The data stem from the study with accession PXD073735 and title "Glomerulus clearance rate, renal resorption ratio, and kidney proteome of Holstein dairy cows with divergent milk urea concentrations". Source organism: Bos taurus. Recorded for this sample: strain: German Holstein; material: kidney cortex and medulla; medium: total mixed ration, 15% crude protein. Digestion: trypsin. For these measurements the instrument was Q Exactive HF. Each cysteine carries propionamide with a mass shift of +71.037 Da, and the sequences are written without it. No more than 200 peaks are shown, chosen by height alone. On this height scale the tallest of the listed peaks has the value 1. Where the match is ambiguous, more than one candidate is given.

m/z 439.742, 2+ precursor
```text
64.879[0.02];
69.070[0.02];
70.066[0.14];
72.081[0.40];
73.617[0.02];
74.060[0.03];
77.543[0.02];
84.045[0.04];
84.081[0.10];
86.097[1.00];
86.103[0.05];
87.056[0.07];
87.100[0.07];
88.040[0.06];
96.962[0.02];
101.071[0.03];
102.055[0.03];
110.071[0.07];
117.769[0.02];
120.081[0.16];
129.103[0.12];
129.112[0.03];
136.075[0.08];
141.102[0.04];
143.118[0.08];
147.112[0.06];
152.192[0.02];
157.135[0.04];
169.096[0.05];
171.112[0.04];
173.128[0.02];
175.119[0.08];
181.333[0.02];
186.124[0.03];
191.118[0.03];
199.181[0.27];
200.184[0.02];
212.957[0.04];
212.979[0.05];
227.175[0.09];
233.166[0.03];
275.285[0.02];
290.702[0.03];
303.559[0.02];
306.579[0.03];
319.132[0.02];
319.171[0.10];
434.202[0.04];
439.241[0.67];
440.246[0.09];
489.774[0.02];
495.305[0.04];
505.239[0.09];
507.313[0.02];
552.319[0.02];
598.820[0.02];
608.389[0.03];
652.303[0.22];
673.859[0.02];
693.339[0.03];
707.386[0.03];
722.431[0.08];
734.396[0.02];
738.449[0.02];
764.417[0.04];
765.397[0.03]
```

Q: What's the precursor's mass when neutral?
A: 877.469 Da, from (m/z − 1.00728) × 2.

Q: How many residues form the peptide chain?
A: 8 residues.

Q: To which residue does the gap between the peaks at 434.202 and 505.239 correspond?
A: gap=71.037; residue=alanine (A); residue mass=71.037

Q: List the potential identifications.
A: LLFADGSR
Confidence: 98%

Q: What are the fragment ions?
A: 86.10: L/I immonium, 87.10: L/I immonium 13C, 88.04: D immonium, 120.08: F immonium, 129.11: R immonium, 175.12: y1, 199.18: a2, 200.18: a2 13C, 227.18: b2, 319.17: y3, 434.20: y4, 505.24: y5, 652.30: y6, 765.40: y7

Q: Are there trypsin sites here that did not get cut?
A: The peptide contains none.

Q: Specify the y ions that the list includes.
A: y1, y3, y4, y5, y6 and y7.

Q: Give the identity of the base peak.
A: It is L/I immonium at m/z 86.097: the immonium ion of leucine or isoleucine.